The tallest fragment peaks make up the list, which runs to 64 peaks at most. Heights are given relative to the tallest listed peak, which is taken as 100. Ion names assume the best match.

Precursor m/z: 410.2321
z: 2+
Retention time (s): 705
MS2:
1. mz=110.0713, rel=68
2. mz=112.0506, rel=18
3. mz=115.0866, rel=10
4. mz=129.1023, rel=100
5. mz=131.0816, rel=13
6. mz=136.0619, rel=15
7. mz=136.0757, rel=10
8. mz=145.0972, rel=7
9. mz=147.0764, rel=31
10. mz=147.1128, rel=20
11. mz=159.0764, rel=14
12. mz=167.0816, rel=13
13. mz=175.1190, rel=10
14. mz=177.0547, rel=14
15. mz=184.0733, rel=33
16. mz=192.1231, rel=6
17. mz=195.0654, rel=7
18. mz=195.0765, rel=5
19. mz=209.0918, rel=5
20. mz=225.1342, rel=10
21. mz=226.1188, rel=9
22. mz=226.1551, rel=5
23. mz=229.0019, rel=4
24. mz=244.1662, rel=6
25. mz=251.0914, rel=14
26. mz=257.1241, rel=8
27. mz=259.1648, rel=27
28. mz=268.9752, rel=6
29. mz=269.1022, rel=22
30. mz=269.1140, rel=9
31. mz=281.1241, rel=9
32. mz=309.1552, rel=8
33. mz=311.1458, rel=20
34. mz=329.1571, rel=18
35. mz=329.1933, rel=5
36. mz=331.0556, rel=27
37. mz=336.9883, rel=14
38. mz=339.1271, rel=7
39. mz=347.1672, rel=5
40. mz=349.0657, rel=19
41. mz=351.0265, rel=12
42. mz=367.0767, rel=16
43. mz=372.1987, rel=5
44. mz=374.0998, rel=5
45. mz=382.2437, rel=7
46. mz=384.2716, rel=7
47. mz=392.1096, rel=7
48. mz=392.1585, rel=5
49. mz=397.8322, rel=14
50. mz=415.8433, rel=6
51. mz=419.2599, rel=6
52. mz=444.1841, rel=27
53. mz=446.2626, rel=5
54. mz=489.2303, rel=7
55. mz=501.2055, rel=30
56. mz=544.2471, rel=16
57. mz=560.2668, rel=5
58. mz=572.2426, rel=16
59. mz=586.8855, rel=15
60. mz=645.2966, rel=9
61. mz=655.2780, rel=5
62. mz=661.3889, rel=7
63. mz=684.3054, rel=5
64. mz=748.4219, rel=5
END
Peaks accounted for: 129.10 is y1-H2O+, 147.11 is y1+, 159.08 is b2+, 131.08 is a2+, 661.39 is y6+, 489.23 is b5+, 748.42 is y7+, 560.27 is b6+, 446.26 is y4+
Sequence: ASSKDAIK
Confidence in the match: fairly high
PTMs: none; Formula: C34H62N10O13; Precursor error: -0.2 ppm; Intensity explained: 20%; Bond coverage: 6 of 7; Neutral mass: 818.450 Da

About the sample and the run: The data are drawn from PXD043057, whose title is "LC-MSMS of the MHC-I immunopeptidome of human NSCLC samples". The biological material was derived from Homo sapiens. Conditions of this sample: material: lung tumor tissue; clinical group: non-small cell lung carcinoma; extract: MHC class I immunoprecipitation (W6/32), eluted peptides. Measurement was carried out with no protease digestion. Which instrument? orbitrap.